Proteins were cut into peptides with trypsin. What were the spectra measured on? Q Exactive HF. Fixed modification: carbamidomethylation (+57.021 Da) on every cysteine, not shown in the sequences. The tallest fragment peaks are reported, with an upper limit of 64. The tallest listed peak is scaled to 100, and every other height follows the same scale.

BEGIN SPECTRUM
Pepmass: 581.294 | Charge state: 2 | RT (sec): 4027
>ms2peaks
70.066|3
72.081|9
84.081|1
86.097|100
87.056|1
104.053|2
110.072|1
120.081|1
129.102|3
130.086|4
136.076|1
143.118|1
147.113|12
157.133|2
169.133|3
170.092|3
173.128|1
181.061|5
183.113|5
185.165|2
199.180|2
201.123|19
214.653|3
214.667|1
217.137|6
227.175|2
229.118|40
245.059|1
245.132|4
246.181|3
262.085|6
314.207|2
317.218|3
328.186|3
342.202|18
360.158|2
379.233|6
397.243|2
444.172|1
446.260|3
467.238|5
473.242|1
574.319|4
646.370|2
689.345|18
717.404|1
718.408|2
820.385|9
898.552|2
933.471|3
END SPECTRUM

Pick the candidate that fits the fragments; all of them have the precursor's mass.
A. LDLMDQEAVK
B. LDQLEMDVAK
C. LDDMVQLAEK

A - LDLMDQEAVK. b and y ions matched in the spectrum: 12 for A, 5 for B and 4 for C.

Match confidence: 99%
Fragment matches: immonium V at 72.08; immonium K-NH3 at 84.08; immonium L/I at 86.10; immonium M at 104.05; y1-H2O at 129.10; y1-NH3 at 130.09; y1 at 147.11; a2 at 201.12; int. LM-CO at 217.14; b2 at 229.12; int. LM at 245.13; y2 at 246.18; a3 at 314.21; y3 at 317.22; b3 at 342.20; int. DLM at 360.16; int. DQEA at 444.17; y4 at 446.26; y8^2 at 467.24; b4 at 473.24; y5 at 574.32; y6 at 689.35; y7 at 820.39; y8 at 933.47